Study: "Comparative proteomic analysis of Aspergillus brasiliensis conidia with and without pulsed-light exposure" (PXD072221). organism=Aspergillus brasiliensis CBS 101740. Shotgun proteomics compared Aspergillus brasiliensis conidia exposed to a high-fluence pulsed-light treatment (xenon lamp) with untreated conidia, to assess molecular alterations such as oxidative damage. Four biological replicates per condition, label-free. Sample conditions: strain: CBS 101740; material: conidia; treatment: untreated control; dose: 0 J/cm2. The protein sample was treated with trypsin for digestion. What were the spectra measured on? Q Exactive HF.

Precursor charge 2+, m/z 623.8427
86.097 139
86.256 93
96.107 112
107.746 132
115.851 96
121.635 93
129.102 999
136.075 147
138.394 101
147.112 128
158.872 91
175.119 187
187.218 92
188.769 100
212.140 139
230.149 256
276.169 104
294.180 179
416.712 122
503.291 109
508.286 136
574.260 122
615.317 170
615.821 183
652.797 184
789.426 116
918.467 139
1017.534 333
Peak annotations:
mz,ion
129.10,y1-H2O
1017.53,y9
230.15,b2
918.47,y8
86.10,immonium L/I
212.14,b2-H2O
147.11,y1
789.43,y7
Peptide: TKVEFTGHSLK
Confidence in the match: fairly high
Mods: none | Error: -0.7 ppm | Bonds covered: 4 of 10 | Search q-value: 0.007 | From protein: Vacuolar proton pump subunit B (ASPBRDRAFT_412521, A0A1L9UY17) | Observed mass: 1245.671 Da | Residues the ladder does not order: T1-K2, F5-L10